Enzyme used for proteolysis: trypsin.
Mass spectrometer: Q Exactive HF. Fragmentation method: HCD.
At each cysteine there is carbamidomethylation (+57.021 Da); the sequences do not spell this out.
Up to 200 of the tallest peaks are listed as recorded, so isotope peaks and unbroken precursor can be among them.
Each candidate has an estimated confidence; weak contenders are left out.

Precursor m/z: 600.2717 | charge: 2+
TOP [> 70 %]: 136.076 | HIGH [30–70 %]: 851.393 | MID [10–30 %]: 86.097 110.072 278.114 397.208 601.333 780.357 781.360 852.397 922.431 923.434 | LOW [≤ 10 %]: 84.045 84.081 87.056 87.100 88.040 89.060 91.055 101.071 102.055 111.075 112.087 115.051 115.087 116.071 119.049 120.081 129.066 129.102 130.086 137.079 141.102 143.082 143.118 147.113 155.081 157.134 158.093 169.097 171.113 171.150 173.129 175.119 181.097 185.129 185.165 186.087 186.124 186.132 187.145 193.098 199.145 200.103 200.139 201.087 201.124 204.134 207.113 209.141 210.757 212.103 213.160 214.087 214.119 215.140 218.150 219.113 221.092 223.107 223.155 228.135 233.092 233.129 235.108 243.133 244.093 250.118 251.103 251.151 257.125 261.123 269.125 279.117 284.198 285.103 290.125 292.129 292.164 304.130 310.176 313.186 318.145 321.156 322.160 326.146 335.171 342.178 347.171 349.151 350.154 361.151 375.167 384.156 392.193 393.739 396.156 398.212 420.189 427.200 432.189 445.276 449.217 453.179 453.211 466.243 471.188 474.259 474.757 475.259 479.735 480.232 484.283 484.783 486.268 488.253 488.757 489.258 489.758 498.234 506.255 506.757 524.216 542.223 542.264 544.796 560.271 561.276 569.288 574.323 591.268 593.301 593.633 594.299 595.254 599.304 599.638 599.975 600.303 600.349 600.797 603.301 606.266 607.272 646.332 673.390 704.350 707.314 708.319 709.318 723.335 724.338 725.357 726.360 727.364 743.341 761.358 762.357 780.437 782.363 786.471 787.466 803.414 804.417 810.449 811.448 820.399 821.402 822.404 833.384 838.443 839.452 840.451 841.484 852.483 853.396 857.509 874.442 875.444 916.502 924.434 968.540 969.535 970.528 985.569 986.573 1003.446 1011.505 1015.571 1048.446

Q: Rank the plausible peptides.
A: GGYAAGYYSYK (confidence 0.99)

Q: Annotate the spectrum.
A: [(84.081, "immonium K-NH3"), (87.056, "a2"), (101.071, "internal AG-CO"), (115.051, "b2"), (115.087, "internal AA-CO"), (129.066, "internal AG"), (129.102, "y1-H2O"), (130.086, "y1-NH3"), (136.076, "immonium Y"), (137.079, "immonium Y iso1"), (143.082, "internal AA"), (147.113, "y1"), (193.098, "internal GY-CO"), (200.103, "internal AAG"), (207.113, "internal YA-CO"), (221.092, "internal GY"), (223.107, "internal YS-CO"), (233.092, "internal YS-H2O"), (235.108, "internal YA"), (250.118, "a3"), (251.103, "internal YS"), (278.114, "b3"), (279.117, "b3 iso1"), (292.129, "internal GYA"), (292.164, "y2-H2O"), (310.176, "y2"), (321.156, "a4"), (322.160, "a4 iso1"), (349.151, "b4"), (350.154, "b4 iso1"), (384.156, "internal GYY"), (392.193, "a5"), (397.208, "y3"), (398.212, "y3 iso1"), (420.189, "b5"), (471.188, "internal GYYS"), (542.264, "y4-H2O"), (560.271, "y4"), (561.276, "y4 iso1"), (591.268, "p-H2O²⁺"), (723.335, "y5"), (724.338, "y5 iso1"), (780.357, "y6"), (781.360, "y6 iso1"), (782.363, "y6 iso2"), (833.384, "y7-H2O"), (851.393, "y7"), (852.397, "y7 iso1"), (853.396, "y7 iso2"), (922.431, "y8"), (923.434, "y8 iso1"), (924.434, "y8 iso2")]

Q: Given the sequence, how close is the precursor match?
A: The theoretical m/z is 600.2720, which gives an error of -0.5 ppm.

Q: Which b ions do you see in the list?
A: b2, b3, b4 and b5.

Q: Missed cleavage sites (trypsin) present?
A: It has none.

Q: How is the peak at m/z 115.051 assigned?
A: Assignment for m/z 115.051: b2, i.e. the first 2 residues (GG), charge 1+.